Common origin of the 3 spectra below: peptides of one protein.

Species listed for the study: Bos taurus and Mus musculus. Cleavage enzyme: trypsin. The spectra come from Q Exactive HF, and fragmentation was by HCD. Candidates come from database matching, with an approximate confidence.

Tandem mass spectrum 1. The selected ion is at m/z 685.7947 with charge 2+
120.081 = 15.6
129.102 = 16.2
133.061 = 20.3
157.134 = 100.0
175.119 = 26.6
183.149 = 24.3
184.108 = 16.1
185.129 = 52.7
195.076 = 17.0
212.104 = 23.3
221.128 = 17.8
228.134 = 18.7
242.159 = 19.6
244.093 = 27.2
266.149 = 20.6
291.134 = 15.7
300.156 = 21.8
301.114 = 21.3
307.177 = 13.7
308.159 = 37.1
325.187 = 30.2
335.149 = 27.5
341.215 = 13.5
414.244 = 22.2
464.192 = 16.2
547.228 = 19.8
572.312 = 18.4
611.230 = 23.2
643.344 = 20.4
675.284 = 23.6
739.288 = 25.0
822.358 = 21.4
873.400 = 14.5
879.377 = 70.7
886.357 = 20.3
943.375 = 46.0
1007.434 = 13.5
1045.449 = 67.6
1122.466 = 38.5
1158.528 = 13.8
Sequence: ALDQGFQM(ox)EC(cam)R
Probability: 0.99
Identified fragments: 175.119 -> y1; 335.149 -> y2; 464.192 -> y3; 611.230 -> y4; 739.288 -> y5; 886.357 -> y6; 943.375 -> y7; 185.129 -> b2; 300.156 -> b3; 547.228 -> y4-CH4SO; 675.284 -> y5-CH4SO; 822.358 -> y6-CH4SO; 879.377 -> y7-CH4SO; 1007.434 -> y8-CH4SO; 1122.466 -> y9-CH4SO; 157.134 -> a2; 301.114 -> internal DQG; 120.081 -> Imm-F

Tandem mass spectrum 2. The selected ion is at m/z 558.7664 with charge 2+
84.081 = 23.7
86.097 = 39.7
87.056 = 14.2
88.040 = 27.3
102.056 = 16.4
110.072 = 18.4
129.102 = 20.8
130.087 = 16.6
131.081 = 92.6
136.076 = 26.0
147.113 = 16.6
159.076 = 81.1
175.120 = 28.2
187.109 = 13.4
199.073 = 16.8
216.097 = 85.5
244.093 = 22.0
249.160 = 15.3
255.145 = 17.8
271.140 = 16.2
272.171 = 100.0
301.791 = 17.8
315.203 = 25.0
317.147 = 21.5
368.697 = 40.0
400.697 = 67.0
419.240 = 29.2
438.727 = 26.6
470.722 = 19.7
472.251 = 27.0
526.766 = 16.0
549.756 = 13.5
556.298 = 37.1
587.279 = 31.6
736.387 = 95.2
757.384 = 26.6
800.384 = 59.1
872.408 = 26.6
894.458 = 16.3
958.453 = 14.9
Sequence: SAGTPM(ox)HFPR
Probability: 0.99
Identified fragments: 175.120 -> y1; 272.171 -> y2; 419.240 -> y3; 556.298 -> y4; 800.384 -> y6; 400.697 -> y6^2+; 958.453 -> y8; 159.076 -> b2; 216.097 -> b3; 317.147 -> b4; 255.145 -> y2-NH3; 736.387 -> y6-CH4SO; 368.697 -> y6-CH4SO^2+; 894.458 -> y8-CH4SO; 470.722 -> y8-H2O^2+; 131.081 -> a2; 526.766 -> parent-CH4SO^2+; 549.756 -> parent-H2O^2+; 110.072 -> Imm-H

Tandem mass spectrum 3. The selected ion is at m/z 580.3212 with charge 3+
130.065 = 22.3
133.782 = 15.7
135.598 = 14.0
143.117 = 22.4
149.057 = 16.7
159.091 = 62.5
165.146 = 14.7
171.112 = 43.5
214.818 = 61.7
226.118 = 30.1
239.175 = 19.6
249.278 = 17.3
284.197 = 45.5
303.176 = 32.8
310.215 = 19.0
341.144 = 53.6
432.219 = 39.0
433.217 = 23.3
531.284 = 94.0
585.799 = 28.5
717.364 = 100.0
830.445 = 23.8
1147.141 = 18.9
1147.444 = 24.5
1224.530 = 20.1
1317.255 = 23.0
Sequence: VALITAPQDLWVEAGR
Probability: 0.99
Identified fragments: 303.176 -> y3; 432.219 -> y4; 531.284 -> y5; 717.364 -> y6; 830.445 -> y7; 585.799 -> y10^2+; 171.112 -> b2; 284.197 -> b3; 143.117 -> a2; 226.118 -> internal PQ; 341.144 -> internal PQD; 159.091 -> Imm-W

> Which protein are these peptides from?
Retinal guanylyl cyclase 1 (Gucy2e, P52785, Mus musculus).

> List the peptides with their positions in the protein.
VALITAPQDLWVEAGR (187-202), SAGTPMHFPR (432-441), ALDQGFQMECR (1033-1043).

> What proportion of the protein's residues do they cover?
covered=37; length=1108 residues; coverage=3%